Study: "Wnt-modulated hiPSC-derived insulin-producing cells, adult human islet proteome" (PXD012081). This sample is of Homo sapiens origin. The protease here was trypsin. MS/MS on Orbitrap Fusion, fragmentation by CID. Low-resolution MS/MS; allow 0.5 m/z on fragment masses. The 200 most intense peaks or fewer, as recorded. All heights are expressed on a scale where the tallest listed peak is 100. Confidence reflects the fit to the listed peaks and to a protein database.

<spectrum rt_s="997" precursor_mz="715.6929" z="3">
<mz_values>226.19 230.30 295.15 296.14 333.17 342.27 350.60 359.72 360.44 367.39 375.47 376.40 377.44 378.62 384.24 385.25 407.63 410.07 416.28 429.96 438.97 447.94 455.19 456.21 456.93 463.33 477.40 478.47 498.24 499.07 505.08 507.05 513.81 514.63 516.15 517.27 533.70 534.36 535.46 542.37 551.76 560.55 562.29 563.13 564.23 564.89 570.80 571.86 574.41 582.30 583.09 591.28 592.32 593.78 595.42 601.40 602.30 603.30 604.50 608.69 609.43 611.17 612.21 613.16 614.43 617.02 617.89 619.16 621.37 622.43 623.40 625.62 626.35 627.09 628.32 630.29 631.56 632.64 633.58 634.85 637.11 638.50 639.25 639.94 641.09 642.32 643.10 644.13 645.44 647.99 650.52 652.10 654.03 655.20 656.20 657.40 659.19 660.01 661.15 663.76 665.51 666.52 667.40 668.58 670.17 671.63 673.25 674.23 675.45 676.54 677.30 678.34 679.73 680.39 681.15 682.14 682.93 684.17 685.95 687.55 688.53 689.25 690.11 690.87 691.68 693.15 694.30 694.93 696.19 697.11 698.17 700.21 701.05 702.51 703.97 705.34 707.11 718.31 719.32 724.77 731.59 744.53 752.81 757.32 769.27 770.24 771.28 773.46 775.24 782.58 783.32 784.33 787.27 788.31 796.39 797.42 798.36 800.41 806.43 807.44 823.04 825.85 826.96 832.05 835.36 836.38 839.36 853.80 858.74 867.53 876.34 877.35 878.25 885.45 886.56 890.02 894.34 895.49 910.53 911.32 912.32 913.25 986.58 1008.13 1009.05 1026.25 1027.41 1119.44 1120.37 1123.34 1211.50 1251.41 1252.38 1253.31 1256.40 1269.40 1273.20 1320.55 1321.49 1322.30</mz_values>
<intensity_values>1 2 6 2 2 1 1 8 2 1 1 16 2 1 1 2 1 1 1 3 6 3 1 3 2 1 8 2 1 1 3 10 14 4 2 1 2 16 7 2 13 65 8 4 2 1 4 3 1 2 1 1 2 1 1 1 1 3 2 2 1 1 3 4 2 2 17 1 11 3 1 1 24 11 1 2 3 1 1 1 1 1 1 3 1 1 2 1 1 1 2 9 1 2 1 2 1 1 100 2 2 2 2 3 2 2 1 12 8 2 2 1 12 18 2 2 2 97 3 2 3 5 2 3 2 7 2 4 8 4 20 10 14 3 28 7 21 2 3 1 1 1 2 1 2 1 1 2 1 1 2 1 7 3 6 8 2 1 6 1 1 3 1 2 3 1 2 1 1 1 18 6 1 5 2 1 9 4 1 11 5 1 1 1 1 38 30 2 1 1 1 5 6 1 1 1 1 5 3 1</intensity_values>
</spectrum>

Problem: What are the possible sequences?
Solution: (+229.16)-HSQTIDDPQC(+57.02)P(+15.99)SGTK(+229.16)
How sure: fairly confident, 85%

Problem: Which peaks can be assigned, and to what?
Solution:
376.40 → y1
377.44 → y1 13C
477.40 → y2
478.47 → y2 13C
513.81 → b7^2+
534.36 → y3
535.46 → y3 13C
551.76 → y8-17^2+ or y8-18^2+
560.55 → y8^2+
562.29 → b8^2+
582.30 → b3
621.37 → y4
622.43 → y4 13C
626.35 → b9^2+
796.39 → b5
806.43 → b12^2+
876.34 → y6-18 or b14-18^2+
885.45 → b14^2+
894.34 → y6 or b6-17
911.32 → b6
912.32 → b6 13C
1026.25 → b7
1027.41 → b7 13C

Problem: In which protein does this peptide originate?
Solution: Collagen alpha-1(IV) chain (COL4A1, P02462), residues 1451 to 1465.

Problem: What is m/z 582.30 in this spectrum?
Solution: The identity of the m/z 582.30 peak is b3: the first 3 residues (HSQ), charge 1+.